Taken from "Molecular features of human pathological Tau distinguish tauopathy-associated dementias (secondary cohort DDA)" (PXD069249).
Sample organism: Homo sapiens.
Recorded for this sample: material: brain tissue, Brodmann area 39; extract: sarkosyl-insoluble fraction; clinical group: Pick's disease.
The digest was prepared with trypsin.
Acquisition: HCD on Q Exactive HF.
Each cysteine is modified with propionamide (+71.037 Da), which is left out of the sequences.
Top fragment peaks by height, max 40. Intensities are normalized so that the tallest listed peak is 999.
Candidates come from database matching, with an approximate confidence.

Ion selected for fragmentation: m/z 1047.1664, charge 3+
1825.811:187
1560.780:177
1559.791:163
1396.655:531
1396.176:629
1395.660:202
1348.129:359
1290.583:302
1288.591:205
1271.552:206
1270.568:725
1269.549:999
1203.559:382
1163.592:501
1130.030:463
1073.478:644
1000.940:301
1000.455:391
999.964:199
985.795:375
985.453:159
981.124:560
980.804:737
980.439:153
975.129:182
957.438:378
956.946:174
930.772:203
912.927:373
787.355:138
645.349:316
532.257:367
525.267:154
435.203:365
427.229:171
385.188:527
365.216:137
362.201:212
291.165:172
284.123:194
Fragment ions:
291.165,y3
362.201,y4
385.188,int PLC
435.203,int LCF
525.267,y5
532.257,int PLCF
787.355,y7
912.927,y16++
930.772,y24+++
999.964,y18++
1073.478,y19++
1130.030,y20++
1203.559,y21++
1269.549,y11
1290.583,y22++
1395.660,y24++
Possible peptides:
- VSYPLCFIFSSPVGCKPEQQMMYAGSK (prob. 0.90)
Order not shown by the fragments: V1-Y3, P4-L5, P12-K16, P17-Q20, G25-K27